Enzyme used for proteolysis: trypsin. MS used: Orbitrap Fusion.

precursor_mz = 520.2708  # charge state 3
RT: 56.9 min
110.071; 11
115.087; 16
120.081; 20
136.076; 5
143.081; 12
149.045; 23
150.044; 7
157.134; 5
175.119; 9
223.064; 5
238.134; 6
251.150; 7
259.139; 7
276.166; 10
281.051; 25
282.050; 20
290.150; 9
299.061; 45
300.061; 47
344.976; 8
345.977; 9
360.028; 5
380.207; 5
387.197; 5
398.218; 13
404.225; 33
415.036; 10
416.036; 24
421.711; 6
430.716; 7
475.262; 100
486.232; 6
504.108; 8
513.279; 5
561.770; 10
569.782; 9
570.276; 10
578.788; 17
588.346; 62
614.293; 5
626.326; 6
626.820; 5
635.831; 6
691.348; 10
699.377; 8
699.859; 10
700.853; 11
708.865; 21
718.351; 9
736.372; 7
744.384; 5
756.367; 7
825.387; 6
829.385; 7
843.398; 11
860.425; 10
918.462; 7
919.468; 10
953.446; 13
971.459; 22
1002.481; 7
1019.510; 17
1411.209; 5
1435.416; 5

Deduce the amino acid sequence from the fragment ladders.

The precursor ion at m/z 520.2708 carries charge 3+, so its neutral mass is 1557.791 Da.

The y-ion series, read from the C-terminus, with a start of 19.018 (water plus a proton):
y1 175.119: +156.101 = R
y2 276.166: +101.047 = T
y3 404.225: +128.059 = Q
y4 475.262: +71.037 = A
y5 588.346: +113.084 = L/I
y ion 918.462: +330.116 = unidentified residues
y ion 1019.510: +101.048 = T
The whole peptide (MH+) lies 539.29 above the last y ion, matching unidentified residues

b series, reading in from the N-terminus, initial value a proton (1.007):
b2 143.081: +142.074 = a mass that would fit A + A
b3 290.150: +147.069 = F
b ion 756.367: +466.217 = unidentified residues
b ion 843.398: +87.031 = S
b ion 971.459: +128.061 = Q

Given the precursor mass, the b ion at 290.150 and the y ion at 1019.510 break bonds that are 250.15 apart: possibly H + L/I
Given the precursor mass, the b ion at 756.367 and the y ion at 918.462 break bonds that are 115.02 apart: D

These singly charged ions give only part of the sequence: <142.074>F<250.15>TDSQLAQTR. Each L may be isoleucine.

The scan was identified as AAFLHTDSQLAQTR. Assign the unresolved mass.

Gap 142.074 -> AA (142.074)
Gap 250.15 -> LH (250.143)
The whole peptide comes to 1557.790 Da, against 1557.791 measured.

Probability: 99%
Peak assignments: 175.119 y1; 276.166 y2; 404.225 y3; 475.262 y4; 238.134 y4²⁺; 588.346 y5; 918.462 y8; 1019.510 y9; 578.788 y10²⁺; 708.865 y12²⁺; 744.384 y13²⁺; 143.081 b2; 290.150 b3; 756.367 b7; 843.398 b8; 971.459 b9; 486.232 b9²⁺; 259.139 y2-NH3; 387.197 y3-NH3; 699.377 y6-NH3; 1002.481 y9-NH3; 570.276 y10-NH3²⁺; 626.326 y11-H2O²⁺; 626.820 y11-NH3²⁺; 699.859 y12-H2O²⁺; 825.387 b8-H2O; 953.446 b9-H2O; 569.782 b11-NH3²⁺; 115.087 a2; 251.150 int LH; 398.218 int FLH; 110.071 H immonium; 120.081 F immonium